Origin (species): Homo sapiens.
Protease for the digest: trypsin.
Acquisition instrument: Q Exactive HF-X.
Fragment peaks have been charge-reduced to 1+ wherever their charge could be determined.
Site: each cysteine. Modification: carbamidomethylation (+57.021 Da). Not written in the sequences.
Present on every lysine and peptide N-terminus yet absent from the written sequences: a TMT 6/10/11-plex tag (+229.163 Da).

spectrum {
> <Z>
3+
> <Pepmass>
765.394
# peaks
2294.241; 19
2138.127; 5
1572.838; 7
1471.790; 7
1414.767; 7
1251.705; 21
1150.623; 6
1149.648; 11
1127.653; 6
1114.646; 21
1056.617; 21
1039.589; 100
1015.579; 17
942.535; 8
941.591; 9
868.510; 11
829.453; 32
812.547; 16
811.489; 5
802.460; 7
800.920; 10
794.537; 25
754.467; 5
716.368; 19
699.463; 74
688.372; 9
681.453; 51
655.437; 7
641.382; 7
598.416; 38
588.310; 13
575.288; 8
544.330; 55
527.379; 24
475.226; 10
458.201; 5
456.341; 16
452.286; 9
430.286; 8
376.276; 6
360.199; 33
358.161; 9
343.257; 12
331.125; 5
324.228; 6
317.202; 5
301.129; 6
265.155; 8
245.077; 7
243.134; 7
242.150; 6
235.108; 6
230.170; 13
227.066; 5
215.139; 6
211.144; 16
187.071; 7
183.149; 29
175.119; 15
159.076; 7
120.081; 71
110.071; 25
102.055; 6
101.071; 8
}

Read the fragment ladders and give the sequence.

Precursor m/z 765.394 at 3+ works out to 2293.160 Da neutral mass.

Stepping through the b ions from the N-terminus, beginning from a proton (1.007):
b1 317.202: +316.195 = S with the terminal +229.16
b2 430.286: +113.084 = L/I
b3 544.330: +114.044 = N
b4 641.382: +97.052 = P
b5 754.467: +113.085 = L/I
b6 811.489: +57.022 = G
b7 868.510: +57.021 = G
b8 1015.579: +147.069 = F
b9 1114.646: +99.067 = V
b10 1251.705: +137.059 = H
b11 1414.767: +163.062 = Y
b12 1471.790: +57.023 = G
Taking water and the last b ion from MH+ leaves 804.37 = residues not identified by this step

Sequence with mass gaps: SLNPLGGFVHYG<gap 804.37>. Leu and Ile weigh the same, so both are written L.

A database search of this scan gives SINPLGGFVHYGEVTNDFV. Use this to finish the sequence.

- EVTNDFV: calculated 804.365, observed 804.37
Whole peptide: calculated 2293.158 Da, measured 2293.160.

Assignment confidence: 99%
Marked peaks:
265.16: y2
317.20: b1
430.29: b2
544.33: b3
641.38: b4
754.47: b5
811.49: b6
868.51: b7
1015.58: b8
1114.65: b9
1251.71: b10
1414.77: b11
1471.79: b12
800.92: b13 2+
331.13: int TND
102.06: imm E
110.07: imm H
120.08: imm F
230.17: intact tag